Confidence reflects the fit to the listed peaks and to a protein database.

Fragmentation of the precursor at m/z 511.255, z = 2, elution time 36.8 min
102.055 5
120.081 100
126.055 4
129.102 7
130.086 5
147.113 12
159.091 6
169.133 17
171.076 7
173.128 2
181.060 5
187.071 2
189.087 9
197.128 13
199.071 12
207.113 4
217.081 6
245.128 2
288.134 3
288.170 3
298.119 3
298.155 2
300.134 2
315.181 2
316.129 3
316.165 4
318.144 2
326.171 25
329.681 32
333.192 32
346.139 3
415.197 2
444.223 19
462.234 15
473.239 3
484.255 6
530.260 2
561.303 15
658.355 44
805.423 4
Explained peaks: Imm-F at 120.081; y5 at 658.355; y5++ at 329.681; y2 at 333.192; internal PVQ(+0.98) at 326.171; y3-H2O at 444.223; internal PV-CO at 169.133; y3 at 462.234; y4 at 561.303; internal PV at 197.128; y1 at 147.113; b2-H2O at 199.071; a2 at 189.087; y1-H2O at 129.102; b2 at 217.081; Imm-W at 159.091; a1 at 102.055; y1-NH3 at 130.086; y2-NH3 at 316.165; y6 at 805.423; internal Q(+0.98)W-CO at 288.134; internal Q(+0.98)W at 316.129; internal FPVQ(+0.98) at 473.239; b3-H2O at 346.139; internal FP at 245.128; internal VQ(+0.98)W at 415.197; y2-H2O at 315.181
Suggested sequence: ESFPVQ(+0.98)WK
Conf.: 0.99
Modifications: deamidation on Q6; Elemental formula: C49H68N10O14; Intensity explained: 90%; Protein: Titin (TTN, Q8WZ42); Precursor neutral mass: 1020.495 Da; Residues the ladder does not order: E1-S2

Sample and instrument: Biological source: Homo sapiens. Recorded for this sample: clinical group: histologically normal; time: adult; material: heart; extract: basic reversed-phase peptide fractionation; method: basic reversed-phase fractionation, LTQ Orbitrap Velos; fraction: 02. The proteins were cleaved with trypsin. Fragment ions were generated by HCD.